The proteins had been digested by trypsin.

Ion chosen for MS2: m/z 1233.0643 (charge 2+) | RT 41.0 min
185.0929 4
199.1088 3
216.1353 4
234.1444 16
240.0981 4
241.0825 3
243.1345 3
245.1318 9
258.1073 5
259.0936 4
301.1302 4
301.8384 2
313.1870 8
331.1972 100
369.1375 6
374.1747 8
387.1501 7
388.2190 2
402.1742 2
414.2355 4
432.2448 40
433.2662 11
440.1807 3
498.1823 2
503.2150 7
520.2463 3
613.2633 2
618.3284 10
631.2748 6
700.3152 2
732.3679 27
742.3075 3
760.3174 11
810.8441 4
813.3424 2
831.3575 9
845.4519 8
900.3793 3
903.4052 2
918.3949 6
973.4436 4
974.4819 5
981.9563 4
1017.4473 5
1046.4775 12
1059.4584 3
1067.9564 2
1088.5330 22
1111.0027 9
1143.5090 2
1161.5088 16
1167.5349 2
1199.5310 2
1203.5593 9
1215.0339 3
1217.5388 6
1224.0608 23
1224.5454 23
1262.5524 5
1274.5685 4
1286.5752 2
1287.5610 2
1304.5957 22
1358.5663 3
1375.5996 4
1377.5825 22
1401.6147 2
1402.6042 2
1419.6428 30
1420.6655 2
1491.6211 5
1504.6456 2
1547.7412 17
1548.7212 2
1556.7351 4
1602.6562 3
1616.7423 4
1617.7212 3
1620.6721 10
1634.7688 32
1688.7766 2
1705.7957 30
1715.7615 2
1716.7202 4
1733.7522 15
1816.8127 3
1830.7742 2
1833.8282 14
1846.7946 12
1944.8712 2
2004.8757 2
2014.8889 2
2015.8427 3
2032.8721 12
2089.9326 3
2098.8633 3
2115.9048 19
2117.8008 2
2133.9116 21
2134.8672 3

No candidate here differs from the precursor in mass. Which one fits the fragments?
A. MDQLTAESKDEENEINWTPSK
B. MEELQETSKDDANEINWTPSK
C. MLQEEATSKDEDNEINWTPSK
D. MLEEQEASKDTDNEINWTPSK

The answer is D. Matches (b and y ions) = 17 for A, 21 for B, 21 for C and 34 for D.

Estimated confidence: 99%
Annotation:
- y3, 331.1972
- y4, 432.2448
- y14, 1634.7688
- y12, 1419.6428
- y15, 1705.7957
- y6, 732.3679
- prec-H2O 2+, 1224.0608
- prec-NH3 2+, 1224.5454
- b12, 1377.5825
- y9, 1088.5330
- y11, 1304.5957
- y13, 1547.7412
- b10, 1161.5088
- y2, 234.1444
- b15, 1733.7522
- b9, 1046.4775
- b6, 760.3174
- y5, 618.3284
- b14, 1620.6721
- b7, 831.3575
- y10, 1203.5593
- b2, 245.1318
- y19 2+, 1111.0027
- y3-H2O, 313.1870
- b3, 374.1747
- y7, 845.4519
- EEQ internal, 387.1501
- b4, 503.2150
- b5, 631.2748
- b8, 918.3949
- EEQ-H2O internal, 369.1375
- EQ internal, 258.1073
- b11, 1262.5524
- b13, 1491.6211
- y8, 974.4819
- b17 2+, 1017.4473
- b14 2+, 810.8441
- b15-NH3, 1716.7202
- y4-H2O, 414.2355
- EE internal, 259.0936
- y2-H2O, 216.1353
- y17 2+, 981.9563
- NW internal, 301.1302
- y14-H2O, 1616.7423
- y17-NH3 2+, 973.4436
- EQ-H2O internal, 240.0981
- PS internal, 185.0929
- y14-NH3, 1617.7212
- EE-H2O internal, 241.0825
- b8-H2O, 900.3793
- b18-NH3 2+, 1059.4584
- LE internal, 243.1345
- y16-H2O, 1816.8127
- b6-H2O, 742.3075
- b17-H2O, 2015.8427
- TP internal, 199.1088
- b14-H2O, 1602.6562
- y17-H2O, 1944.8712
- y20 2+, 1167.5349
- NWT internal, 402.1742
- y11-NH3, 1287.5610
- b10-H2O, 1143.5090
- y12-NH3, 1402.6042
- y12-H2O, 1401.6147
- b15-H2O, 1715.7615
- b5-H2O, 613.2633
- b7-H2O, 813.3424
- y15-NH3, 1688.7766
- b18 2+, 1067.9564
- b16-NH3, 1830.7742